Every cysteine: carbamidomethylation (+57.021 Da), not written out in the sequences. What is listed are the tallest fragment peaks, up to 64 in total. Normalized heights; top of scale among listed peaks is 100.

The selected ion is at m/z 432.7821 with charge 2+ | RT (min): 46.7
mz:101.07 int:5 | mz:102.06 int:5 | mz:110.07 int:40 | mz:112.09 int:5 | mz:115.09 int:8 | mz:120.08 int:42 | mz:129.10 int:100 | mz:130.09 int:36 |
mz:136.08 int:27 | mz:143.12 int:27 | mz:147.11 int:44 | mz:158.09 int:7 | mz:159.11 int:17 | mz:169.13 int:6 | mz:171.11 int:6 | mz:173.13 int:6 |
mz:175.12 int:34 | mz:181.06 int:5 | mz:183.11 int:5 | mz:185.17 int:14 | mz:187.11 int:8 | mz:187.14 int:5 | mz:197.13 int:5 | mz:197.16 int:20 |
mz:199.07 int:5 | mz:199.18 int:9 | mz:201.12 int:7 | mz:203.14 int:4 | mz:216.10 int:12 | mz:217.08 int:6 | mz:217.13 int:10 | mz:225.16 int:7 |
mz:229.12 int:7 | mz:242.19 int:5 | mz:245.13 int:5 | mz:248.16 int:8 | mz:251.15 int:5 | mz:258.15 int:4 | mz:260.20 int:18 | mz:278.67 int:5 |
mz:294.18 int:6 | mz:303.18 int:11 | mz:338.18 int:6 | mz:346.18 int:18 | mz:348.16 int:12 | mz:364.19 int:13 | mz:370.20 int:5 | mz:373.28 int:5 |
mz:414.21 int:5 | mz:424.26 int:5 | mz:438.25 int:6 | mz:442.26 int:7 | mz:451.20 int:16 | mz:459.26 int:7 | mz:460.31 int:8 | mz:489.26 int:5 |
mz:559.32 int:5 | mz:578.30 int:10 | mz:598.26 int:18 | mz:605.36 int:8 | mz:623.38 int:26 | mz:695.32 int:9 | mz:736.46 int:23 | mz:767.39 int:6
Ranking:
#1 KLYSLLK | 0.95
Modifications: none; Chemical formula: C42H73N9O10; Monoisotopic mass: 863.5480 Da; Error: +1.9 ppm; Cleavages seen: 6 of 6; Precursor neutral mass: 863.550 Da; Order taken from the database: none
Peak labels: 147.11 (y1) | 260.20 (y2) | 373.28 (y3) | 460.31 (y4) | 623.38 (y5) | 736.46 (y6) | 242.19 (b2) | 605.36 (b5) | 129.10 (y1-H2O) | 130.09 (y1-NH3) | 225.16 (b2-NH3) | 294.18 (b5-H2O^2+) | 424.26 (p-NH3^2+) | 346.18 (internal LYS-H2O) | 364.19 (internal LYS) | 136.08 (Imm-Y)

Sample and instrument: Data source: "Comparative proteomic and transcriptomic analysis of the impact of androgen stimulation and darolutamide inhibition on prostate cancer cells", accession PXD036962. The sample is from Homo sapiens. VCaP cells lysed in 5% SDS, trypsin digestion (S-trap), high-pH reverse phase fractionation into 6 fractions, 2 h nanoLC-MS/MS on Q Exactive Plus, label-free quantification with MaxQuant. Sample details: strain: VCaP; material: prostate cancer cell line. Protein digestion was performed with trypsin. Fragmentation by HCD; spectra measured on Q Exactive Plus.